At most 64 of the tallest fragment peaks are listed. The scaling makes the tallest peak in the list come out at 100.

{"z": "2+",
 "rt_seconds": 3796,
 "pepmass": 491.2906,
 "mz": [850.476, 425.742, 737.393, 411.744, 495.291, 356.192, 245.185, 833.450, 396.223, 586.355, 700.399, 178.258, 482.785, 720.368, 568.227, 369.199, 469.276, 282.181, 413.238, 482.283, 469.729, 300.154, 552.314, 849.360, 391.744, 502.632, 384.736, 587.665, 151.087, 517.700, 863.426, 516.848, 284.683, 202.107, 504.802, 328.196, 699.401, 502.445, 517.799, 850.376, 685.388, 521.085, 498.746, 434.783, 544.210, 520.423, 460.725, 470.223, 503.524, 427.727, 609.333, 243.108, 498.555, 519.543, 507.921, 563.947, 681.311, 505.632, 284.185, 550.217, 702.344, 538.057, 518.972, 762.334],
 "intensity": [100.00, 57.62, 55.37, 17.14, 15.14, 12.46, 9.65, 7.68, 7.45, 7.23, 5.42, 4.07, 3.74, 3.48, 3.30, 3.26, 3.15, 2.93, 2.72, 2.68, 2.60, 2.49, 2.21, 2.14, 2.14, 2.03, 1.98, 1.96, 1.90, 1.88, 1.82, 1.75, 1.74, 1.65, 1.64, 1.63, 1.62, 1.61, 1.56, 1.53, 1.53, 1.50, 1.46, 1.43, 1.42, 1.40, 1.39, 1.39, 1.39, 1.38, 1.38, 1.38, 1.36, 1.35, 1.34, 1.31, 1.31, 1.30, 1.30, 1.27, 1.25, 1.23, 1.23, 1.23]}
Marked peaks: int. GGQ (243.108) | y2 (245.185) | b3 (282.181) | int. GGQI (356.192) | b4 (396.223) | y4-NH3 (413.238) | prec-H2O++ (482.283) | b5 (495.291) | b6 (552.314) | y6 (586.355) | b7 (609.333) | y7 (700.399) | b8-NH3 (720.368) | b8 (737.393) | b9-NH3 (833.450) | b9 (850.476)
Likeliest peptide: LPANVGGQIL (prob. 98%)
Monoisotopic mass: 980.5655 Da; Precursor mass error: +1.2 ppm; Bonds covered: 7 of 9; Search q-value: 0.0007; Neutral mass: 980.567 Da

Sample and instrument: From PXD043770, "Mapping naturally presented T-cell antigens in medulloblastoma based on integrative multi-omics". Sample source (organism): Homo sapiens. Sample conditions: material: brain tumor tissue; clinical group: medulloblastoma; extract: HLA class I immunoprecipitation (W6/32). A protease was not used on the sample before the peptides were measured. Acquisition details: instrument Orbitrap Fusion Lumos, fragmentation CID.